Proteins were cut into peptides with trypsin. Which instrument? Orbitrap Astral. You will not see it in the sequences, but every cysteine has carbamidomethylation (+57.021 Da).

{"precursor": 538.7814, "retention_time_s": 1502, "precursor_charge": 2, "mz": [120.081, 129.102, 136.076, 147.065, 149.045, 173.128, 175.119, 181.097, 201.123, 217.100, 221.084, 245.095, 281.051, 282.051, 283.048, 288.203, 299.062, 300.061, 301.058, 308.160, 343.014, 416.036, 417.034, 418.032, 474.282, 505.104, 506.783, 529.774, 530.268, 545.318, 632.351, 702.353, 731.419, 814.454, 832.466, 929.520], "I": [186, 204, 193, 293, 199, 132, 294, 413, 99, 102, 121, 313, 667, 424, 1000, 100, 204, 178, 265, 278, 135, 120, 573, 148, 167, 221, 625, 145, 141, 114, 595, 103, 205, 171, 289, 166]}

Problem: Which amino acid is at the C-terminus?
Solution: Arginine, written R.

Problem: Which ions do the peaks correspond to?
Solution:
y1 175.119
y2 288.203
y3 474.282
y4 545.318
y5 632.351
y6 731.419
y7 832.466
y8 929.520
b2 245.095
y7-H2O 814.454
b2-CH4SO 181.097
a2 217.100
precursor-CH4SO^2+ 506.783
precursor-H2O^2+ 529.774
precursor-NH3^2+ 530.268

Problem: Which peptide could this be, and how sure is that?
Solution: M[+15.9949]PTVSAWLR (prob. 99%)